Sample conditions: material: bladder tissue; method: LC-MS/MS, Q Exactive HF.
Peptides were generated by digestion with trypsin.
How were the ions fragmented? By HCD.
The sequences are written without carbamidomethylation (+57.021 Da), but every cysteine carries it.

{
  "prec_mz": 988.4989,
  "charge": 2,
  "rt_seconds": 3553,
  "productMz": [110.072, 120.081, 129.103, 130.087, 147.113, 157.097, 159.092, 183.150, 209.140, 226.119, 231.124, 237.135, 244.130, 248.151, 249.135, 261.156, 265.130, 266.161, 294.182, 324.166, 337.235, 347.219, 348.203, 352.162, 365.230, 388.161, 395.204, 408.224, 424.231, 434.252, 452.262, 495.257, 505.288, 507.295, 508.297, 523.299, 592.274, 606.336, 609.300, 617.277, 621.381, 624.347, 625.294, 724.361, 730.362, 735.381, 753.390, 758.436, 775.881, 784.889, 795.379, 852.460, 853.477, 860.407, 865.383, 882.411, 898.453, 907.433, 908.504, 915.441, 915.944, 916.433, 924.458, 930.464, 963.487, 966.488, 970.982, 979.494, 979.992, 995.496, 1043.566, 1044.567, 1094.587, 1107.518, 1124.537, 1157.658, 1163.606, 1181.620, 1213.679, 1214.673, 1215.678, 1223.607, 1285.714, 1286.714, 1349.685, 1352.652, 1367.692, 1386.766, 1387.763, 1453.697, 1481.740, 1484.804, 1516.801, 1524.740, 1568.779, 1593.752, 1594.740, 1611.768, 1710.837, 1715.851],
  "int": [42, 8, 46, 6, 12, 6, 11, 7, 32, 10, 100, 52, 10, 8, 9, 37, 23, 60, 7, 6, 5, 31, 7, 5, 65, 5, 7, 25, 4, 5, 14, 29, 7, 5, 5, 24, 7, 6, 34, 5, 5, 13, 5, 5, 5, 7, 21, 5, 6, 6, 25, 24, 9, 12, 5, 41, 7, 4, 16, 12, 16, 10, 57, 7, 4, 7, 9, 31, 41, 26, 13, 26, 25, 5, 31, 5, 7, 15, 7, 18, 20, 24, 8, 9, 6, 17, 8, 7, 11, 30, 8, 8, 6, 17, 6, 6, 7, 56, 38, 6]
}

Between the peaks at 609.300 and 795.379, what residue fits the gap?
The gap amounts to 186.079; the matching residue is tryptophan (W) at residue mass 186.079.

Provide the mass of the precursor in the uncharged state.
From (m/z − 1.00728) × 2 we get 1974.983 Da.

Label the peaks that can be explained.
y1 +K at 147.113 | y2 +N at 261.156 | y3 +F at 408.224 | y4 +S at 495.257 | y5 +N at 609.300 | y6 +W at 795.379 | y7 +S at 882.411 | y8 +L at 995.496 | y9 +E at 1124.537 | y10 +V at 1223.607 | y11 +E at 1352.652 | y12 +T at 1453.697 | y13 +A at 1524.740 | y14 +S at 1611.768 | y15 +V at 1710.837 | y16(2+) +H at 924.458 | b2 +KH at 266.161 | b3 +V at 365.230 | b4 +S at 452.262 | b5 +A at 523.299 | b6 +T at 624.347 | b7 +E at 753.390 | b8 +V at 852.460 | b10 +EL at 1094.587 | b11 +S at 1181.620 | b12 +W at 1367.692 | b13 +N at 1481.740 | b14 +S at 1568.779 | b14(2+) at 784.889 | b15 +F at 1715.851 | b16(2+) +N at 915.441 | y1-18 at 129.103 | y1-17 at 130.087 | y2-17 at 244.130 | y5-17 at 592.274 | y7-17 at 865.383 | y9-17 at 1107.518 | y14-18 at 1593.752 | y14-17 at 1594.740 | y16-17(2+) at 915.944 | b2-18 at 248.151 | b2-17 at 249.135 | b3-18 at 347.219 | b3-17 at 348.203 | b4-18 at 434.252 | b5-18 at 505.288 | b6-18 at 606.336 | b7-18 at 735.381 | b9-18 at 963.487 | b11-18 at 1163.606 | b12-18 at 1349.685 | b14-18(2+) at 775.881 | a3 at 337.235 | prec-18(2+) at 979.494 | prec-17(2+) at 979.992 | HV-28 internal at 209.140 | HV internal at 237.135 | HVS internal at 324.166 | SWN internal at 388.161 | HVSA internal at 395.204 | Imm-H at 110.072 | Imm-F at 120.081 | Imm-W at 159.092

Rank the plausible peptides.
KHVSATEVELSWNSFNK
Probability: 99%
Lower-ranked matches: -

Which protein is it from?
Villin-like protein (VILL, O15195), residues 144 to 160.

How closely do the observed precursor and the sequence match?
Theoretical m/z = 988.4972, thus error = +1.7 ppm.

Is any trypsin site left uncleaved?
Uncut after K1; total 1.